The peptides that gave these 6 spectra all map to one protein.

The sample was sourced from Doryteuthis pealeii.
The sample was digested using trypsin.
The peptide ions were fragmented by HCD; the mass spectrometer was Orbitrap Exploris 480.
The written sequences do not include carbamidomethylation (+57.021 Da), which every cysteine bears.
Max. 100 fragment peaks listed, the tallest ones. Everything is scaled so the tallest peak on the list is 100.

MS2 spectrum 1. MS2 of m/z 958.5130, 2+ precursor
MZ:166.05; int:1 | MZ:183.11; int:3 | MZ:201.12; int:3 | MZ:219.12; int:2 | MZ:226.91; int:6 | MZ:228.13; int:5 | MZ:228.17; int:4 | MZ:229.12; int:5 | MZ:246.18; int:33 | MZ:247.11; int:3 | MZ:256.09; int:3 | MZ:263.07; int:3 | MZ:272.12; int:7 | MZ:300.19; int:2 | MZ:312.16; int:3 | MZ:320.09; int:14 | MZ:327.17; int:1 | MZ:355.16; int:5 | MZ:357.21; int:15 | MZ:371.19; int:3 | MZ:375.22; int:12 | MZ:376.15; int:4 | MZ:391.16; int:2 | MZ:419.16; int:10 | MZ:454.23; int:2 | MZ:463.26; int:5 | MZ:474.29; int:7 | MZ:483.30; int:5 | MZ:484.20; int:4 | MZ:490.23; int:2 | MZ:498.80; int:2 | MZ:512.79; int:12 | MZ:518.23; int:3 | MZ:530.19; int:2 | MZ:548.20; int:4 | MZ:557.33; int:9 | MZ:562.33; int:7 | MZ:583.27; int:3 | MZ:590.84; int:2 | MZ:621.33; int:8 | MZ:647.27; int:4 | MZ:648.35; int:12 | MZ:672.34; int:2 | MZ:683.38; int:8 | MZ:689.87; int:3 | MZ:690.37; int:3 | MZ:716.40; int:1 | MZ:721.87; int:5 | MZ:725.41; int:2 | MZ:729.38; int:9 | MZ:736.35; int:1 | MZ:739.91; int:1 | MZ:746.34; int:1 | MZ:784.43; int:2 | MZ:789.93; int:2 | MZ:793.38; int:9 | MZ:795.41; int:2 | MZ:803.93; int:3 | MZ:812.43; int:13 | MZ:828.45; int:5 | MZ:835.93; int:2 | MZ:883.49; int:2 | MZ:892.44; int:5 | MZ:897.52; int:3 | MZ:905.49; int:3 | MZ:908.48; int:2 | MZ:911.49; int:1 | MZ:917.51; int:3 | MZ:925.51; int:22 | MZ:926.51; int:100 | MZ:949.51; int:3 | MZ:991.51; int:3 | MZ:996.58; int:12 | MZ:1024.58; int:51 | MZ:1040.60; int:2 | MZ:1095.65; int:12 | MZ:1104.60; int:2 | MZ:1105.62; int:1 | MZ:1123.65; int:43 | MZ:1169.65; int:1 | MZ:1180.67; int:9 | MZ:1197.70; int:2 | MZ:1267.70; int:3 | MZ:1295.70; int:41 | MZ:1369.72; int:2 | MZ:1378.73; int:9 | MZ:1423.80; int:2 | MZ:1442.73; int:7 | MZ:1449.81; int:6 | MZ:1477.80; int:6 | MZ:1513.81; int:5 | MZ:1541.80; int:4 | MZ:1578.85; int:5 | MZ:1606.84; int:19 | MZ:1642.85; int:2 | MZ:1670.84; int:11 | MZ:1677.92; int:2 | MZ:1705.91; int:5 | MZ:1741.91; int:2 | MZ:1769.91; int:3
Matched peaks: 246.18 [y2] | 375.22 [y3] | 474.29 [y4] | 621.33 [y5] | 736.35 [y6] | 793.38 [y7] | 892.44 [y8] | 991.51 [y9] | 1104.60 [y10] | 795.41 [y14(2+)] | 228.13 [b2] | 483.30 [b4] | 683.38 [b6] | 812.43 [b7] | 925.51 [b8] | 463.26 [b8(2+)] | 1024.58 [b9] | 512.79 [b9(2+)] | 1123.65 [b10] | 562.33 [b10(2+)] | 1180.67 [b11] | 590.84 [b11(2+)] | 1295.70 [b12] | 648.35 [b12(2+)] | 1442.73 [b13] | 721.87 [b13(2+)] | 1541.80 [b14] | 1670.84 [b15] | 835.93 [b15(2+)] | 1769.91 [b16] | 228.17 [y2-H2O] | 357.21 [y3-H2O] | 557.33 [y5-CH4SO] | 729.38 [y7-CH4SO] | 828.45 [y8-CH4SO] | 1040.60 [y10-CH4SO] | 1369.72 [y13-CH4SO] | 908.48 [b8-NH3] | 1378.73 [b13-CH4SO] | 1477.80 [b14-CH4SO] | 1606.84 [b15-CH4SO] | 1705.91 [b16-CH4SO] | 784.43 [a7] | 897.52 [a8] | 996.58 [a9] | 1095.65 [a10] | 1267.70 [a12] | 1513.81 [a14] | 1642.85 [a15] | 1741.91 [a16] | 926.51 [parent-CH4SO(2+)] | 949.51 [parent-H2O(2+)] | 201.12 [int. VE-CO] | 219.12 [int. M[+15.9949]V-CO] | 229.12 [int. VE] | 247.11 [int. M[+15.9949]V] | 263.07 [int. DM[+15.9949]] | 272.12 [int. VGD] | 320.09 [int. GDM[+15.9949]] | 371.19 [int. VVGD] | 376.15 [int. M[+15.9949]VE] | 419.16 [int. VGDM[+15.9949]]
Sequence: LNVRAEELVVGDM[+15.9949]VEVK (firm, 99%)

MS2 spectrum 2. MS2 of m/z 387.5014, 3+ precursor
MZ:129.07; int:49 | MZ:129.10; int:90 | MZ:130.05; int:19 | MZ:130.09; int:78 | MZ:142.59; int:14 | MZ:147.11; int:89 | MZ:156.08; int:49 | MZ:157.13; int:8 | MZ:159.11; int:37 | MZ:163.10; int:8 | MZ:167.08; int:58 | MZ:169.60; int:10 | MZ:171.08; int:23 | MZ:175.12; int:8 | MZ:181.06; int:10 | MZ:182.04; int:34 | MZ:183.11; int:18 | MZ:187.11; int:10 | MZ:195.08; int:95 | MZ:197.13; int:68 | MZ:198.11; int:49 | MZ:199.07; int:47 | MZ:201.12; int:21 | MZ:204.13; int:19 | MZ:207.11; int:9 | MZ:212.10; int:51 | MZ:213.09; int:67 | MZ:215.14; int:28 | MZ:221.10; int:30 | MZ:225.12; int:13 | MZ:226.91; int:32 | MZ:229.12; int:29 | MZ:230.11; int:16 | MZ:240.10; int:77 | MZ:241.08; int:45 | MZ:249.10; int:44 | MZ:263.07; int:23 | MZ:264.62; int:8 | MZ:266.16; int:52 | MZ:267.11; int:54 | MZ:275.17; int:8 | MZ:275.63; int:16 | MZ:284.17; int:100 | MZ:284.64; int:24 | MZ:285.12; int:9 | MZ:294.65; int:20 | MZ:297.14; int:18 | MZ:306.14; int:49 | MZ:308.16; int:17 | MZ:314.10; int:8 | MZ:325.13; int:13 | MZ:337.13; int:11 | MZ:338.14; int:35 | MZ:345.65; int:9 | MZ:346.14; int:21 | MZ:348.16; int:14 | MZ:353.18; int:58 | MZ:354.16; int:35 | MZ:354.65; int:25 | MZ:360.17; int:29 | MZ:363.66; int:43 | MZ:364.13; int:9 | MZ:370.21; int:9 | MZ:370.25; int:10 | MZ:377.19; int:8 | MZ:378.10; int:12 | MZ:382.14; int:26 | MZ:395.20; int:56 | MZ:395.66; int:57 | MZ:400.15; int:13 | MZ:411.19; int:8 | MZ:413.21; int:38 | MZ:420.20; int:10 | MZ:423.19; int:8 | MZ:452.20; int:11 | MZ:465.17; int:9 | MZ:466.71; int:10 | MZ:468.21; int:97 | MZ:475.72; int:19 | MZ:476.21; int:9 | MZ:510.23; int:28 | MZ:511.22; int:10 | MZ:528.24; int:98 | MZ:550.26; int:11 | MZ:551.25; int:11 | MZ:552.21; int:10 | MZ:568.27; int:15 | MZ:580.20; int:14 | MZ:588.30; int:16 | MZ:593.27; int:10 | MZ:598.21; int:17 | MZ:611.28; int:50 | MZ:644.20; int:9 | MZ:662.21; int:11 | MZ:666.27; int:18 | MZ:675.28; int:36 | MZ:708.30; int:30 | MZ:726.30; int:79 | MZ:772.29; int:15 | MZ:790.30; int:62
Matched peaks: 147.11 [y1] | 284.17 [y2] | 142.59 [y2(2+)] | 413.21 [y3] | 207.11 [y3(2+)] | 528.24 [y4] | 264.62 [y4(2+)] | 675.28 [y5] | 338.14 [y5(2+)] | 790.30 [y6] | 395.66 [y6(2+)] | 452.20 [y7(2+)] | 129.10 [y1-H2O] | 130.09 [y1-NH3] | 266.16 [y2-H2O] | 395.20 [y3-H2O] | 198.11 [y3-H2O(2+)] | 510.23 [y4-H2O] | 611.28 [y5-CH4SO] | 306.14 [y5-CH4SO(2+)] | 726.30 [y6-CH4SO] | 772.29 [y6-H2O] | 363.66 [y6-CH4SO(2+)] | 420.20 [y7-CH4SO(2+)] | 240.10 [b2-H2O] | 241.08 [b2-NH3] | 353.18 [b3-H2O] | 354.16 [b3-NH3] | 468.21 [b4-H2O] | 230.11 [a2] | 364.13 [int. DEH-H2O] | 378.10 [int. DM[+15.9949]D] | 382.14 [int. DEH]
Sequence: QELDM[+15.9949]DEHK (firm, 99%)

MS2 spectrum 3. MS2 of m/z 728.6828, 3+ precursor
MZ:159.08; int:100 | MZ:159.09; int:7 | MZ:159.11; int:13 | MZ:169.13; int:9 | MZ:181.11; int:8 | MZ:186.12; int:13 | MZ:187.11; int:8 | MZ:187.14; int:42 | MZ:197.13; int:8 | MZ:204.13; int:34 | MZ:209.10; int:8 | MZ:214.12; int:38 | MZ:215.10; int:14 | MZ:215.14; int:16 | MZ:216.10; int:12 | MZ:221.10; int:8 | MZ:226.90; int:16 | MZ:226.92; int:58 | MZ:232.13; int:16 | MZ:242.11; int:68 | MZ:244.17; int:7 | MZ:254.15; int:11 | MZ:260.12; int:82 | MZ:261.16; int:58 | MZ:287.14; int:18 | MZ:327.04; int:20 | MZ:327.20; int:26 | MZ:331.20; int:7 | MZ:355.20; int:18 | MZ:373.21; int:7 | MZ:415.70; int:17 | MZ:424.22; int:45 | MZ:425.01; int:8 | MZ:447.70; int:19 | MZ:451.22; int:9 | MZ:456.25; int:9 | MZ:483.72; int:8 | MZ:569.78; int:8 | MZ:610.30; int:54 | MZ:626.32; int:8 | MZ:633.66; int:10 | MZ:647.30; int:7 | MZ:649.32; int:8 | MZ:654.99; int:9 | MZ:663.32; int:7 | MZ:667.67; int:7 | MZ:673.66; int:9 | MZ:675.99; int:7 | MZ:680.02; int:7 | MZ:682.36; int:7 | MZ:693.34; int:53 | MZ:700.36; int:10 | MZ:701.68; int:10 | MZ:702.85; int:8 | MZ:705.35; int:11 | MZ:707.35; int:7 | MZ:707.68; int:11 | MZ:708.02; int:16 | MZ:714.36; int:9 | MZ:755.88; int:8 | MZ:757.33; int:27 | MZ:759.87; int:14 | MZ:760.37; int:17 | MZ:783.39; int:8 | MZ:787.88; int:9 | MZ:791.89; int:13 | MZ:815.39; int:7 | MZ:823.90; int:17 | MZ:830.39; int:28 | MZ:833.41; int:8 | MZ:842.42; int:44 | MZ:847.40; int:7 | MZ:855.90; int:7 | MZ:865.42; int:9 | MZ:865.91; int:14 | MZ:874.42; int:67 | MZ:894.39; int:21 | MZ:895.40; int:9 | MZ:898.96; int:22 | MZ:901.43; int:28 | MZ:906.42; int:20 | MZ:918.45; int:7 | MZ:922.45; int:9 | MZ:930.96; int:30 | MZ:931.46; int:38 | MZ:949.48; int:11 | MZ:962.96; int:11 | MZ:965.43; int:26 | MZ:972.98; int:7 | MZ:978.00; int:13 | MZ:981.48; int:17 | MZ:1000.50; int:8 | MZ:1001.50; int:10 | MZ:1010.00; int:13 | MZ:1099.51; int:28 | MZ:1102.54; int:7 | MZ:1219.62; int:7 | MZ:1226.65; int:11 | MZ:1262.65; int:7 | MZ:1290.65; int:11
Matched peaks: 204.13 [y2] | 261.16 [y3] | 424.22 [y4] | 610.30 [y5] | 757.33 [y6] | 894.39 [y7] | 447.70 [y7(2+)] | 965.43 [y8] | 855.90 [y14(2+)] | 906.42 [y15(2+)] | 962.96 [y16(2+)] | 675.99 [y17(3+)] | 159.08 [b2] | 260.12 [b3] | 373.21 [b4] | 1219.62 [b11] | 1290.65 [b12] | 714.36 [b13(2+)] | 787.88 [b14(2+)] | 186.12 [y2-H2O] | 187.11 [y2-NH3] | 693.34 [y6-CH4SO] | 830.39 [y7-CH4SO] | 415.70 [y7-CH4SO(2+)] | 901.43 [y8-CH4SO] | 1000.50 [y9-CH4SO] | 823.90 [y14-CH4SO(2+)] | 874.42 [y15-CH4SO(2+)] | 930.96 [y16-CH4SO(2+)] | 242.11 [b3-H2O] | 355.20 [b4-H2O] | 456.25 [b5-H2O] | 1102.54 [b10-H2O] | 1226.65 [b12-CH4SO] | 705.35 [b13-H2O(2+)] | 232.13 [a3] | 1262.65 [a12] | 707.35 [parent-CH4SO(3+)] | 159.09 [immonium W] | 707.68 [parent-CH4SO(3+) M+1] | 708.02 [parent-CH4SO(3+) M+2] | 931.46 [y16-CH4SO(2+) M+1] | 1001.50 [y9-CH4SO M+1]
Sequence: TGTLTQNRM[+15.9949]TVAHM[+15.9949]WYGGK (firm, 99%)

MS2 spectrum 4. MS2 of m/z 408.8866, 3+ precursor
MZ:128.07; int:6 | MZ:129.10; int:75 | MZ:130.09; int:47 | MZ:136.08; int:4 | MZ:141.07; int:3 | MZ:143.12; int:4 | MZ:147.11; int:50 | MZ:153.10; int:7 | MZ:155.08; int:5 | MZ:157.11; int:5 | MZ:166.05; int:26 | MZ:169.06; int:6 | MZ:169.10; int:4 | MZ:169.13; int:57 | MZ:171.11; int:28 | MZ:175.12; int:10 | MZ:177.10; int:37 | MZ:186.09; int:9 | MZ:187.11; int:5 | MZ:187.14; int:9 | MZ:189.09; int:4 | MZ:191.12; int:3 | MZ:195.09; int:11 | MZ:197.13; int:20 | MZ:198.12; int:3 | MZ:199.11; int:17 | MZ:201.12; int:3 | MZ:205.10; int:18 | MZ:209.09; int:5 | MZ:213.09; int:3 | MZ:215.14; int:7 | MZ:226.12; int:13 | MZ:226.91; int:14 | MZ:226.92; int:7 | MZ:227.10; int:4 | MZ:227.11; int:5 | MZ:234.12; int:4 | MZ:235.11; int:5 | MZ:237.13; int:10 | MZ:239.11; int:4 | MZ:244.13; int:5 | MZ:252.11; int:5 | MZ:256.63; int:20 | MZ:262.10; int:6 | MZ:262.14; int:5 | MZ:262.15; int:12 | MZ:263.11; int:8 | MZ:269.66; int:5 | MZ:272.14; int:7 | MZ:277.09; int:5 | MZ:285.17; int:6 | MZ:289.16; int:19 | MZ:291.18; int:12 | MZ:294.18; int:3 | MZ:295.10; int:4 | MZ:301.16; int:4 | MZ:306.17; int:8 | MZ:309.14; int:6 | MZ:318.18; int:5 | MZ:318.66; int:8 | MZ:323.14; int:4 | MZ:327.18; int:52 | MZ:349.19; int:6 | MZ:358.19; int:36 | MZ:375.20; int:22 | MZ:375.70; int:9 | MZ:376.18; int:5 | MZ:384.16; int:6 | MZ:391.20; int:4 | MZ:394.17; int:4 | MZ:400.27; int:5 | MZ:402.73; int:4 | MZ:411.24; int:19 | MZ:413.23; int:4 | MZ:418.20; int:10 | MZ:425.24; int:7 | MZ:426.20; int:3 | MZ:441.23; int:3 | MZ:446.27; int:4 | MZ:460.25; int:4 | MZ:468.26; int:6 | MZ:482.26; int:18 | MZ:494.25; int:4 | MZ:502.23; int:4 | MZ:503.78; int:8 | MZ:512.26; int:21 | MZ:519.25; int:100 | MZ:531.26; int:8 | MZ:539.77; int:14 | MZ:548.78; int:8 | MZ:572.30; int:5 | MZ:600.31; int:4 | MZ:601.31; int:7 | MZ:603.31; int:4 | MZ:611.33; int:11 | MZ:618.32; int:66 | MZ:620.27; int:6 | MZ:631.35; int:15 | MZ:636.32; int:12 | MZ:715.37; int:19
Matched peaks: 147.11 [y1] | 262.14 [y2] | 376.18 [y3] | 572.30 [y5] | 285.17 [b2] | 269.66 [b4(2+)] | 327.18 [b5(2+)] | 375.70 [b6(2+)] | 425.24 [b7(2+)] | 482.26 [b8(2+)] | 539.77 [b9(2+)] | 129.10 [y1-H2O] | 130.09 [y1-NH3] | 244.13 [y2-H2O] | 636.32 [b5-NH3] | 318.66 [b5-NH3(2+)] | 531.26 [b9-NH3(2+)] | 426.20 [int. DPVN]
Sequence: RQPRDPVNDK (firm, 99%)

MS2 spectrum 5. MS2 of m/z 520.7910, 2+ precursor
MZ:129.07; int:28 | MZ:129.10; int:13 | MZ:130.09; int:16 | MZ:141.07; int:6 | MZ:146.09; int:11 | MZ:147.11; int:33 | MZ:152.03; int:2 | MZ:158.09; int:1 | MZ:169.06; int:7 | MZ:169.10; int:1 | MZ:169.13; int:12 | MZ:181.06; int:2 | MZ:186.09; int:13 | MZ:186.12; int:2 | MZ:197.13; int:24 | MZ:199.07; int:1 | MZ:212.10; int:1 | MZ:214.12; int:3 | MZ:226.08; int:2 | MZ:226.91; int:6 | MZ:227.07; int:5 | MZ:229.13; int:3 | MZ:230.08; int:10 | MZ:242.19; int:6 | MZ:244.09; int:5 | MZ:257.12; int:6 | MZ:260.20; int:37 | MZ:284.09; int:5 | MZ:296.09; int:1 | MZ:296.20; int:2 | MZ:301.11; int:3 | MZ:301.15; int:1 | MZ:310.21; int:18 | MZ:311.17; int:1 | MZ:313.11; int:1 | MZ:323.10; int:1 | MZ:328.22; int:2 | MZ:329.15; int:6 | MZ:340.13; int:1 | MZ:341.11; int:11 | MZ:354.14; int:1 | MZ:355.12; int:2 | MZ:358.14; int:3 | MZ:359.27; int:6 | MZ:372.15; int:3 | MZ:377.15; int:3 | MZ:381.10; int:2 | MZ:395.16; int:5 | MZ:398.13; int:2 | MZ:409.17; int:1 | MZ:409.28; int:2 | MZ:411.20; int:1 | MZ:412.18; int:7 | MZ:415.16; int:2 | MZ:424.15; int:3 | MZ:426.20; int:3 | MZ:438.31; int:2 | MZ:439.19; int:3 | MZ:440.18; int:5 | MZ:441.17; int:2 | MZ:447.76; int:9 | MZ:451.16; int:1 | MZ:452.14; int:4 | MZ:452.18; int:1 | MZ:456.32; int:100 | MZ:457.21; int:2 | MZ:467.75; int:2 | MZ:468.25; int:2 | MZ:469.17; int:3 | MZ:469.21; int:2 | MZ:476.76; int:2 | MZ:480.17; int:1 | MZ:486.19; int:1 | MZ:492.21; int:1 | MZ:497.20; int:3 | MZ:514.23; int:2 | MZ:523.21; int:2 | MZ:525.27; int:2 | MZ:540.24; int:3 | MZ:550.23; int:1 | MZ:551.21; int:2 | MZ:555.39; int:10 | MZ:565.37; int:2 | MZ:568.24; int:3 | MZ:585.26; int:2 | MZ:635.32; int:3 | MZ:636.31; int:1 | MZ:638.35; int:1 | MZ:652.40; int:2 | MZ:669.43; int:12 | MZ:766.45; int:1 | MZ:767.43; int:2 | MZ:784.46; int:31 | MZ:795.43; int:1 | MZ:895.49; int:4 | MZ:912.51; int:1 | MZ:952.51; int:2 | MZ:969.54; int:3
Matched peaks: 147.11 [y1] | 260.20 [y2] | 359.27 [y3] | 456.32 [y4] | 555.39 [y5] | 669.43 [y6] | 784.46 [y7] | 912.51 [y8] | 969.54 [y9] | 129.07 [b2] | 257.12 [b3] | 372.15 [b4] | 486.19 [b5] | 585.26 [b6] | 129.10 [y1-H2O] | 130.09 [y1-NH3] | 242.19 [y2-H2O] | 438.31 [y4-H2O] | 652.40 [y6-NH3] | 766.45 [y7-H2O] | 767.43 [y7-NH3] | 895.49 [y8-NH3] | 447.76 [y8-H2O(2+)] | 952.51 [y9-NH3] | 476.76 [y9-NH3(2+)] | 354.14 [b4-H2O] | 355.12 [b4-NH3] | 469.17 [b5-NH3] | 568.24 [b6-NH3] | 229.13 [a3] | 158.09 [int. GQ-CO] | 169.13 [int. VP-CO] | 186.09 [int. GQ] | 186.12 [int. NV-CO] | 197.13 [int. VP] | 214.12 [int. NV] | 230.08 [int. DN] | 244.09 [int. QD] | 296.20 [int. VPV] | 301.11 [int. GQD] | 310.21 [int. PVL] | 311.17 [int. NVP] | 329.15 [int. DNV] | 358.14 [int. QDN] | 409.28 [int. VPVL] | 415.16 [int. GQDN] | 426.20 [int. DNVP] | 457.21 [int. QDNV]
Sequence: AGQDNVPVLK (firm, 99%)

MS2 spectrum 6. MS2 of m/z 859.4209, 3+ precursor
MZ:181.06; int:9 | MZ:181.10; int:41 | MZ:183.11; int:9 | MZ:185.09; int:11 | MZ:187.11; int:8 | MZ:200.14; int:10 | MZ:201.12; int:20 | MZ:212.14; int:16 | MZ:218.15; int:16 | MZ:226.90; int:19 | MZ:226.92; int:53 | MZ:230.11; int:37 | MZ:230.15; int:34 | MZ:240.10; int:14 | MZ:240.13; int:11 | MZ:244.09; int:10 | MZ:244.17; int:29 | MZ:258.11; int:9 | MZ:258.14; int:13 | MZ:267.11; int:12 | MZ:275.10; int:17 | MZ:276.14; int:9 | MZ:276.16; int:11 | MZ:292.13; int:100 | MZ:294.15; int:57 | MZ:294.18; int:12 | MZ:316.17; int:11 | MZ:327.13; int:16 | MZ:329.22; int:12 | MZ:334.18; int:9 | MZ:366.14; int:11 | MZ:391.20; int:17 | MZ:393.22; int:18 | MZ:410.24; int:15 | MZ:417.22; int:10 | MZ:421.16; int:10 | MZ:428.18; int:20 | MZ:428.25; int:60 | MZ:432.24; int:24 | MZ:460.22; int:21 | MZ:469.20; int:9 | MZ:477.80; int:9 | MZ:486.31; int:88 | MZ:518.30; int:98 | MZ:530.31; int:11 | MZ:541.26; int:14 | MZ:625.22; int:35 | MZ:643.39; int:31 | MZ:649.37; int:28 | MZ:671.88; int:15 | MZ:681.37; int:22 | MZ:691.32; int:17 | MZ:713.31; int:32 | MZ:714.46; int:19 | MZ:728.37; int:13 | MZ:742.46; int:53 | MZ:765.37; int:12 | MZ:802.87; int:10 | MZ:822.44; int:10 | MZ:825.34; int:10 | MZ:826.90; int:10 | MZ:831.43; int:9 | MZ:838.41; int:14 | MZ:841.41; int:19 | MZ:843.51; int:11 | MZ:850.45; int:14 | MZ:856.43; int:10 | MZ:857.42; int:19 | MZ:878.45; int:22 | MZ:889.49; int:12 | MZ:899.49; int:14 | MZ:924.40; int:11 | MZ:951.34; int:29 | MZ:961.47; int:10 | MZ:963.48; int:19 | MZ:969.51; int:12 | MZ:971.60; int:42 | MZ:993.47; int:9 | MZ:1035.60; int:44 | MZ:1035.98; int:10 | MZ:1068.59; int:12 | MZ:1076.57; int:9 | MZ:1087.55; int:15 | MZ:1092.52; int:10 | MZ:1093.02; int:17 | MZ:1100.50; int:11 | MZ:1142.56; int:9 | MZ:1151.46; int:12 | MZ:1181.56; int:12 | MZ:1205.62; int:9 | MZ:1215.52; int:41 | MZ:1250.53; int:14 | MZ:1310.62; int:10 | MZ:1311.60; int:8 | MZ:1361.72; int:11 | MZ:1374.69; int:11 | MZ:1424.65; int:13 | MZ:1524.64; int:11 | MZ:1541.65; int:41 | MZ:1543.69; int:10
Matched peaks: 294.15 [y2] | 393.22 [y3] | 1035.60 [y8] | 518.30 [y8(2+)] | 1361.72 [y11] | 681.37 [y11(2+)] | 993.47 [y16(2+)] | 292.13 [b2] | 391.20 [b3] | 728.37 [b6] | 857.42 [b7] | 1100.50 [b9] | 1215.52 [b10] | 1541.65 [b13] | 1035.98 [b17(2+)] | 1092.52 [b18(2+)] | 230.15 [y2-CH4SO] | 276.14 [y2-H2O] | 329.22 [y3-CH4SO] | 971.60 [y8-CH4SO] | 486.31 [y8-CH4SO(2+)] | 649.37 [y11-CH4SO(2+)] | 961.47 [y16-CH4SO(2+)] | 275.10 [b2-NH3] | 460.22 [b4-H2O] | 327.13 [int. DPN] | 417.22 [int. PRY] | 428.25 [int. QVSI] | 530.31 [int. PRYI] | 643.39 [int. PRYIL] | 742.46 [int. PRYILV] | 1093.02 [b18(2+) M+1]
Sequence: YQVSIHENEDPNDPRYILVM[+15.9949]K (firm, 99%)

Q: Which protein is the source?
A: Sodium/potassium-transporting ATPase subunit alpha (A4LAB2).

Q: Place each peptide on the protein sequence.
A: QELDMDEHK (42-50), LNVRAEELVVGDMVEVK (183-199), TGTLTQNRMTVAHMWYGGK (383-401), AGQDNVPVLK (440-449), YQVSIHENEDPNDPRYILVMK (493-513), RQPRDPVNDK (839-848).

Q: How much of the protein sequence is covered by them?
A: Sequence coverage is 8% (86 of 1028 residues).